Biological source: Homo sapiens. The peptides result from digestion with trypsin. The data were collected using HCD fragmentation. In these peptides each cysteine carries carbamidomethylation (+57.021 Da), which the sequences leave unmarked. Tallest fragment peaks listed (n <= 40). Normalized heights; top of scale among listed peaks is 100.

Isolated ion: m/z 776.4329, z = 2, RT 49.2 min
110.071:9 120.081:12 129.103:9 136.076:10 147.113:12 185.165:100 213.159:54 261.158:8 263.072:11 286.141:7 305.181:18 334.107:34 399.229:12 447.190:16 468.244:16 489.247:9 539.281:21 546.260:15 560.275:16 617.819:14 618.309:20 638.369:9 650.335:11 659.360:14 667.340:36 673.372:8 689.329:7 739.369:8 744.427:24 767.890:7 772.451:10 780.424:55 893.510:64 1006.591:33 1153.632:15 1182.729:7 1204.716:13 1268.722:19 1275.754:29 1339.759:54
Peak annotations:
147.113 → y1
305.181 → y3
468.244 → y4
539.281 → y5
667.340 → y6
780.424 → y7
893.510 → y8
1006.591 → y9
1153.632 → y10
213.159 → b2
546.260 → b5
129.103 → y1-H2O
185.165 → a2
744.427 → precursor-CH4SO^2
263.072 → internal DM[Oxidation]
286.141 → internal VAD
334.107 → internal ADM[Oxidation]
447.190 → internal ADM[Oxidation]L
136.076 → Y immonium
Assignment: LVADM[Oxidation]LLIQAYSAK
Conf.: 90%
Elemental formula: C70H118N16O21S
Precursor mass error: +8.6 ppm
Share of listed intensity explained: 65%
Bonds covered: 10 of 13
Source protein: Nesprin-2 (SYNE2, Q8WXH0)
Location: 4786-4799
Taxon: Homo sapiens
Precursor neutral mass: 1550.851 Da